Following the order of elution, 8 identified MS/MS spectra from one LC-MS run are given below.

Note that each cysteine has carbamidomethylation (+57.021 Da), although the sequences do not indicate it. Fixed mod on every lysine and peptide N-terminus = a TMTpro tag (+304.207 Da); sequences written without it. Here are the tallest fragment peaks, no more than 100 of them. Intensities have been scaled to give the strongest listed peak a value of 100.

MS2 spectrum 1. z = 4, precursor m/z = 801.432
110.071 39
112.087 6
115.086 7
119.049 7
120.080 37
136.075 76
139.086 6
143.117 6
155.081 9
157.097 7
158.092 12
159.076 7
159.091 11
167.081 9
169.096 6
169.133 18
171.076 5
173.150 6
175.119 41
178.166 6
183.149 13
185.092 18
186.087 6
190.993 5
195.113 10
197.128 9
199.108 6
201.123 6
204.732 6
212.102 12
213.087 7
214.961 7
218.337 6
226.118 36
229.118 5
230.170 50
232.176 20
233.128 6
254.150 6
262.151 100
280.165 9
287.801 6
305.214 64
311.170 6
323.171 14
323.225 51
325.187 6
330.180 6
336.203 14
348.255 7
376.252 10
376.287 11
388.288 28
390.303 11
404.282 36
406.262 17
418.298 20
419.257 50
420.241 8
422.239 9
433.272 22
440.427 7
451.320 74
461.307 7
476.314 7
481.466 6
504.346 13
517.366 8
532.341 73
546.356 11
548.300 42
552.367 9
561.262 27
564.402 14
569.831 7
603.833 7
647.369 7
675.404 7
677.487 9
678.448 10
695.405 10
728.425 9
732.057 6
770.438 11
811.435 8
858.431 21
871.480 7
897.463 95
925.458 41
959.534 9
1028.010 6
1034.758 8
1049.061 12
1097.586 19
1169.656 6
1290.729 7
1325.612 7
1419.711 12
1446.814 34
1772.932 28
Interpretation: NIYSDIPPQVPVRPISYTPSIPSDSR
Confidence: fairly confident
Alternatives: none
Mods: only the fixed ones
Elemental formula: C138[13C]7H229N35[15N]2O44
Intensity explained: 36%
Bond coverage: 9 of 25
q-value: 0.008
Stretches of unproven order: S4-D5, I6-R13, P14-T18, P19-I21, P22-D24
Annotated peaks: 262.151 y2, 897.463 b5, 136.075 imm(Y), 532.341 b2, 305.214 tag ion, 419.257 b1, 175.119 y1, 561.262 y5, 858.431 y8, 323.171 int(PPQ), 504.346 a2, 1419.711 y13, 158.092 y1-NH3, 695.405 b3, 422.239 int(PPQV), 325.187 int(PQV), 112.087 imm(R-NH3)

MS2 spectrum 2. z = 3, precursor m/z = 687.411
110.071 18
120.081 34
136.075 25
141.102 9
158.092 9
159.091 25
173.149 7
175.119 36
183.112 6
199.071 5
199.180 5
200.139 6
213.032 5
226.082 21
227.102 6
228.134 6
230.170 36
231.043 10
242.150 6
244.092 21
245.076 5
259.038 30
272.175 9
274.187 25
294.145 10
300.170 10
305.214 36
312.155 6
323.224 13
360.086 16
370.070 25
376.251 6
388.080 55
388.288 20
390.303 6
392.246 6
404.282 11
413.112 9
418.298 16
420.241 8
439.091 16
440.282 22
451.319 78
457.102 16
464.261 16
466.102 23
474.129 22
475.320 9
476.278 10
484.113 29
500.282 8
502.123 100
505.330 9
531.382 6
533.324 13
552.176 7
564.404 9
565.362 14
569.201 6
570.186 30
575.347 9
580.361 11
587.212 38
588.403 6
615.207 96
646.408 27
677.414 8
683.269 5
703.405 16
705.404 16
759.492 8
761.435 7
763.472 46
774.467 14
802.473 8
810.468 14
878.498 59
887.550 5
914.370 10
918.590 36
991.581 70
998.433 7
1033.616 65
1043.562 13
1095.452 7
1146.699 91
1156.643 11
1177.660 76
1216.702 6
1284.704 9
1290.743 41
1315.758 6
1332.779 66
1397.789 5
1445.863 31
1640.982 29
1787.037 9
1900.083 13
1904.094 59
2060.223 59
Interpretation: DLLLQLYLQRPEVR
Confidence: fairly confident
Alternatives: none
Mods: only the fixed ones
Elemental formula: C88[13C]7H159N23[15N]2O25
Intensity explained: 16%
Bond coverage: 8 of 13
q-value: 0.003
Stretches of unproven order: L6-R10, P11-E12
Annotated peaks: 2060.223 precursor, 175.119 y1, 305.214 tag ion, 1640.982 y13, 646.408 b3, 274.187 y2, 136.075 imm(Y), 533.324 b2, 1043.562 y8-NH3, 1156.643 y9-NH3, 1284.704 y10-NH3, 158.092 y1-NH3, 1787.037 b12, 505.330 a2, 500.282 y4, 420.241 b1, 759.492 b4, 392.246 a1, 887.550 b5, 1397.789 y11-NH3

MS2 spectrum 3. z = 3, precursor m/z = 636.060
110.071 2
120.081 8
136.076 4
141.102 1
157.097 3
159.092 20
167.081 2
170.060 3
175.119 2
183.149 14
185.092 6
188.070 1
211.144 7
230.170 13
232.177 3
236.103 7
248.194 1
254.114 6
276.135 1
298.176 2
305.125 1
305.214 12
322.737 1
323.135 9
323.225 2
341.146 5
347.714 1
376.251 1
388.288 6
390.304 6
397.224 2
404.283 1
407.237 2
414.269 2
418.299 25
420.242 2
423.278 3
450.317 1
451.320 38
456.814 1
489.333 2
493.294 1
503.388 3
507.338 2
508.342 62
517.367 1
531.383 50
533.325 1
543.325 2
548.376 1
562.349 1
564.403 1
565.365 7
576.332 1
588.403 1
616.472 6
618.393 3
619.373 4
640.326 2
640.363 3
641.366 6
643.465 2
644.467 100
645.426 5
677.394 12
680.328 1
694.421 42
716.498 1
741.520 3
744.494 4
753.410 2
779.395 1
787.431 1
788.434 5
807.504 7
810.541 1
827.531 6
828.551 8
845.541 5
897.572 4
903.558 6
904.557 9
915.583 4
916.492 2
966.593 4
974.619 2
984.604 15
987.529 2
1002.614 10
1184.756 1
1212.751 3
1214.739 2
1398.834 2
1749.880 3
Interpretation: LLLPSSSPLWGK
Confidence: confident
Alternatives: none
Mods: only the fixed ones
Elemental formula: C78[13C]14H150N16[15N]4O22
Intensity explained: 72%
Bond coverage: 11 of 11
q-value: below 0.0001
Stretches of unproven order: none
Annotated peaks: 644.467 b3, 508.342 y2, 531.383 b2, 694.421 y3, 451.320 y1, 418.299 b1, 159.092 imm(W), 984.604 b7-H2O, 183.149 int(LP-CO), 677.394 y3-NH3, 305.214 tag ion, 1002.614 b7, 904.557 y5, 828.551 b5, 211.144 int(LP), 807.504 y4, 616.472 a3, 185.092 int(PS), 390.304 a1, 915.583 b6, 897.572 b6-H2O, 1212.751 b9, 157.097 int(PS-CO), 503.388 a2, 741.520 b4, 974.619 a7, 167.081 int(PS-H2O), 397.224 int(PLW), 1398.834 b10, 298.176 int(LPS), 810.541 b5-H2O, 347.714 y3++, 1184.756 a9

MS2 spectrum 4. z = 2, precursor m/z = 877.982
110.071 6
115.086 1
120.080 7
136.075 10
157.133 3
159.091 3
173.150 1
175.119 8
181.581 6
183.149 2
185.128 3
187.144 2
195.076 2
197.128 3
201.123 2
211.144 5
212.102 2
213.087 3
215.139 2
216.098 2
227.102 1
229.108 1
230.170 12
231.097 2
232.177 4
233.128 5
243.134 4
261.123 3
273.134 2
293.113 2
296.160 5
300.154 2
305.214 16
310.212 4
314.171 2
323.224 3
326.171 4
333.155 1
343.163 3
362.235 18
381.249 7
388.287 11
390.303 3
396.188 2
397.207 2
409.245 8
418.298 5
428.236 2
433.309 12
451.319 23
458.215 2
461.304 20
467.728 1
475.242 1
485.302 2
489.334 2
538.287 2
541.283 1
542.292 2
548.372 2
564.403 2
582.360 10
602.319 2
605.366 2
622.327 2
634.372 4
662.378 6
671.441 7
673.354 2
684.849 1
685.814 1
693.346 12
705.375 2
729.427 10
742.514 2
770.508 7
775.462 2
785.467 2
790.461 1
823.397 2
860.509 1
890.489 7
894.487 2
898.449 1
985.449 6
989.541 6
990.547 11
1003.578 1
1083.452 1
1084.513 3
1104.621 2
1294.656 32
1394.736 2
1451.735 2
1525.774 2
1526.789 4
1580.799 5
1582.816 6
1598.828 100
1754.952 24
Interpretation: GVPLVYEAFNWR
Confidence: confident
Alternatives: none
Mods: only the fixed ones
Elemental formula: C78[13C]7H124N18[15N]2O20
Intensity explained: 35%
Bond coverage: 7 of 11
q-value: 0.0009
Stretches of unproven order: P3-L4, Y6-E7, A8-F9, N10-W11
Annotated peaks: 1294.656 y10, 1754.952 precursor, 461.304 b2, 362.235 b1, 305.214 tag ion, 693.346 y5, 433.309 a2, 136.075 imm(Y), 175.119 y1, 120.080 imm(F), 671.441 b4, 770.508 b5, 985.449 y7, 310.212 int(VPL), 1084.513 y8, 159.091 imm(W), 458.215 y3-NH3, 602.319 int(PLVYE), 673.354 int(PLVYEA), 742.514 a5, 333.155 int(AFN), 475.242 y3

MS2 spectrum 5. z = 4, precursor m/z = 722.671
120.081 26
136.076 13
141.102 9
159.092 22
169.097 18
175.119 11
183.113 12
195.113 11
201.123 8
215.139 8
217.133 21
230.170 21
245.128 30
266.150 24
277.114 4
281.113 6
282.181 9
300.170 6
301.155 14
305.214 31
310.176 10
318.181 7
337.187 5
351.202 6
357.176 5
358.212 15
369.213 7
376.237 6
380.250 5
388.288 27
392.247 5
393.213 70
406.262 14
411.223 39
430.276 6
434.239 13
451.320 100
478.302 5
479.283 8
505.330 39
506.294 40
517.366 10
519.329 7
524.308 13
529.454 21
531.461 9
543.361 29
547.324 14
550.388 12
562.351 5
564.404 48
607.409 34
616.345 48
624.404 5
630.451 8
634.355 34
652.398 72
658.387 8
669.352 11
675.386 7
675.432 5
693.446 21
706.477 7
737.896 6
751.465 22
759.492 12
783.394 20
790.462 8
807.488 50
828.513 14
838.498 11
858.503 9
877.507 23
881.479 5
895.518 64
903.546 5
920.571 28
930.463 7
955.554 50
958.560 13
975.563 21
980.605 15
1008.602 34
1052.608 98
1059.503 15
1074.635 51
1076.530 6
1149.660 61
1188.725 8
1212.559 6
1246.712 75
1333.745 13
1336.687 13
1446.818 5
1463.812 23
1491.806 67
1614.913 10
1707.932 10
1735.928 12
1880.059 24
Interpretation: TVFVSGLPPAPALSPPPPSLDLAALR
Confidence: confident
Alternatives: none
Mods: only the fixed ones
Elemental formula: C129[13C]7H220N30[15N]2O36
Intensity explained: 40%
Bond coverage: 19 of 25
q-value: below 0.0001
Stretches of unproven order: P8-A10, P11-A12, S19-L20, A23-L25
Annotated peaks: 1052.608 y10, 1246.712 y12, 652.398 b3, 895.518 b6, 1149.660 y11, 955.554 y9, 505.330 b2, 1008.602 b7, 305.214 tag ion, 543.361 y5, 120.081 imm(F), 1880.059 y19, 266.150 int(PPA), 877.507 b6-H2O, 751.465 b4, 980.605 a7, 547.324 int(PPAPAL), 406.262 b1, 434.239 int(PPAPA), 1333.745 y13, 175.119 y1, 838.498 b5, 1614.913 y16, 858.503 y8, 282.181 int(PAL), 658.387 y6, 369.213 int(PALS), 430.276 y4, 624.404 a3, 337.187 int(PAPA), 1446.818 y14

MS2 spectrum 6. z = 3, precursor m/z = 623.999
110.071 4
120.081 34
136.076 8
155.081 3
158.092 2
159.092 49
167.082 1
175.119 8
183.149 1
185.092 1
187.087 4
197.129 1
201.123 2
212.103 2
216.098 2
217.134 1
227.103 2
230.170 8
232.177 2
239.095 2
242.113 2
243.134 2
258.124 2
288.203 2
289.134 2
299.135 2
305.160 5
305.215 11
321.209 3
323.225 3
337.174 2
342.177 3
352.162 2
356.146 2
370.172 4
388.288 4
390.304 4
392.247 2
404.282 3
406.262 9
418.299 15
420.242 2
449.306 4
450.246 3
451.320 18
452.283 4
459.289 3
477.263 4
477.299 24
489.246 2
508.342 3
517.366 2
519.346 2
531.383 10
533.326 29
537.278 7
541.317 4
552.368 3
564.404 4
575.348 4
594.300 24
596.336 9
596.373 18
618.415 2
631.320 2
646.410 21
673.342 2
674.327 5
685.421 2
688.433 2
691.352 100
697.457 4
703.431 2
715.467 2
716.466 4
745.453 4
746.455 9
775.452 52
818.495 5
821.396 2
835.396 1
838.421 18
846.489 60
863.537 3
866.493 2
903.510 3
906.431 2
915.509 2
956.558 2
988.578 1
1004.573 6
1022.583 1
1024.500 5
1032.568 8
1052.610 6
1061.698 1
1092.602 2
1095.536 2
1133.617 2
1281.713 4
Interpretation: LDLEAWFPGSGAFR
Confidence: confident
Alternatives: none
Mods: only the fixed ones
Elemental formula: C82[13C]7H129N19[15N]2O23
Intensity explained: 66%
Bond coverage: 11 of 13
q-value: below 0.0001
Stretches of unproven order: G11-F13
Annotated peaks: 691.352 y7, 846.489 b5, 775.452 b4, 159.092 imm(W), 120.081 imm(F), 533.326 b2, 594.300 y6, 646.410 b3, 838.421 y8, 418.299 b1, 305.215 tag ion, 175.119 y1, 1032.568 b6, 537.278 y5, 1004.573 a6, 674.327 y7-NH3, 818.495 a5, 1024.500 y9, 305.160 y2-NH3, 390.304 a1, 370.172 int(PGSGA), 155.081 int(PG), 450.246 y4, 618.415 a3, 242.113 int(PGS), 258.124 int(AW), 673.342 y7-H2O, 158.092 y1-NH3, 1095.536 y10, 337.174 y7-H2O++, 243.134 int(LE), 821.396 y8-NH3, 299.135 int(PGSG), 216.098 int(SGA)

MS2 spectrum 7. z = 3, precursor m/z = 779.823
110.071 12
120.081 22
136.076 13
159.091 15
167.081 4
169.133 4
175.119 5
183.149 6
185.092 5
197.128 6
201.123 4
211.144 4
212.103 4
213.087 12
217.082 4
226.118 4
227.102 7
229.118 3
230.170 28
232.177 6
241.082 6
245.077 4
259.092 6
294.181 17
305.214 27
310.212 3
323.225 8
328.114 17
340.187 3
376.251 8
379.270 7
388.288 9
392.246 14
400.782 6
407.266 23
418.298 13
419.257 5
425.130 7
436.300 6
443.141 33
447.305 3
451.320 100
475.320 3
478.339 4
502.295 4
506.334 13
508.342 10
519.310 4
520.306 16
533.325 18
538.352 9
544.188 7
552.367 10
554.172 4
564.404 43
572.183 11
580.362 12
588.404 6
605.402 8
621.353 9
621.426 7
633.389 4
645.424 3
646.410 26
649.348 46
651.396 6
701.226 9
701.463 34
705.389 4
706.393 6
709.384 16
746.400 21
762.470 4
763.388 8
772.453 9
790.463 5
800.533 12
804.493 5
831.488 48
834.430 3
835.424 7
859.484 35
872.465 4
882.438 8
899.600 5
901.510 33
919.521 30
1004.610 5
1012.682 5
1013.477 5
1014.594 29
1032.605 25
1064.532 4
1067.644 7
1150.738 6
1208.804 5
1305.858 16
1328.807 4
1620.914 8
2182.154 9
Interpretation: LDLWSLPPVLVVHLK
Confidence: confident
Alternatives: none
Mods: only the fixed ones
Elemental formula: C101[13C]14H187N21[15N]4O25
Intensity explained: 43%
Bond coverage: 12 of 14
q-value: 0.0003
Stretches of unproven order: W4-S5, P8-V9
Annotated peaks: 451.320 y1, 564.404 y2, 701.463 y3, 901.510 b5-H2O, 919.521 b5, 1014.594 b6-H2O, 305.214 tag ion, 646.410 b3, 1032.605 b6, 407.266 int(LPPV), 533.325 b2, 294.181 int(PPV), 1305.858 y9, 159.091 imm(W), 418.298 b1, 506.334 int(PPVLV), 800.533 y4, 110.071 imm(H), 605.402 int(PPVLVV), 1208.804 y8, 1004.610 a6, 899.600 y5, 1012.682 y6, 310.212 int(PVL)

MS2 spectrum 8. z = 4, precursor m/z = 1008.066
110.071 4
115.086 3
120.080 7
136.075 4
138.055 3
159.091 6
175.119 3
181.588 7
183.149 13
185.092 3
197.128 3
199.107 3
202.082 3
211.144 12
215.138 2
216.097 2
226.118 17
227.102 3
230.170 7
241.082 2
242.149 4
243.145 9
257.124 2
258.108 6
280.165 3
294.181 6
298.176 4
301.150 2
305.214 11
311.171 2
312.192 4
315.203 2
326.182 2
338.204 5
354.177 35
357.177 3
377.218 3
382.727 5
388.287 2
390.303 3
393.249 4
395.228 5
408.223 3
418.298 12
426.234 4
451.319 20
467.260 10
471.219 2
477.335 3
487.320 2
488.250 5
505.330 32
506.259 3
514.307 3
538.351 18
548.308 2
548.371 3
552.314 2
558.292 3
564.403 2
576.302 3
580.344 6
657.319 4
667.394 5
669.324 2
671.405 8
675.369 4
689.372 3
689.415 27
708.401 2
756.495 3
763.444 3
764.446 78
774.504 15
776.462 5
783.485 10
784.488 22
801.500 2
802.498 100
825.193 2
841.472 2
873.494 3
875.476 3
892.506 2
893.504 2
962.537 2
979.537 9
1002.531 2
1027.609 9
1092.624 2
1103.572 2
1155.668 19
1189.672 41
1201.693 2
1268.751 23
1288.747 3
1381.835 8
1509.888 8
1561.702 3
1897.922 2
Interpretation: SLPSLPQQLIQPLTTYVSGGVQEVPLSQPESK
Confidence: confident
Alternatives: none
Mods: only the fixed ones
Elemental formula: C169[13C]14H300N40[15N]4O56
Intensity explained: 79%
Bond coverage: 17 of 31
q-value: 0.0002
Stretches of unproven order: S1-L2, P3-S4, P6-Q7, P12-E23
Annotated peaks: 802.498 b5, 764.446 y4, 1189.672 y8, 354.177 int(PQQ), 505.330 b2, 689.415 b4, 1268.751 b9, 784.488 b5-H2O, 451.319 y1, 1155.668 b8, 538.351 y2, 226.118 int(PQ), 774.504 a5, 183.149 int(LP-CO), 211.144 int(LP), 305.214 tag ion, 467.260 int(LPQQ), 979.537 y6, 1027.609 b7, 1509.888 b11, 1381.835 b10, 671.405 b4-H2O, 294.181 int(PLT-H2O), 580.344 int(PQQLI), 258.108 int(QE), 667.394 y3, 382.727 y4++, 395.228 int(PSLP), 426.234 int(SLPQ), 136.075 imm(Y), 312.192 int(PLT), 242.149 int(QL), 675.369 int(PLTTYV), 298.176 int(LPS), 357.177 int(VQE), 576.302 int(PLTTY), 1288.747 y9, 280.165 int(LPS-H2O), 875.476 y5-NH3, 199.107 int(PE-CO), 227.102 int(PE), 202.082 int(SGG), 185.092 int(PS), 477.335 a2, 197.128 int(VP), 487.320 b2-H2O, 257.124 int(QQ), 1092.624 y7, 301.150 int(VSGG), 216.097 int(SQ), 893.504 y5 M+1, 708.401 int(PQQLIQ), 215.138 int(LT), 892.506 y5

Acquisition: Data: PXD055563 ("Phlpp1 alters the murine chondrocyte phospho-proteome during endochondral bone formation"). This one is from Mus musculus. Cell lysis in SDS/TEAB, S-trap trypsin digestion, TMTpro labelling, basic pH fractionation into 12 concatenated fractions; part analysed as total proteome, rest Fe-NTA phosphopeptide enriched; nanoLC C18 120 min gradient, Orbitrap Eclipse DDA. Recorded for this sample: material: chondrocytes; extract: total protein (unenriched); fraction: 06. The proteins underwent trypsin digestion.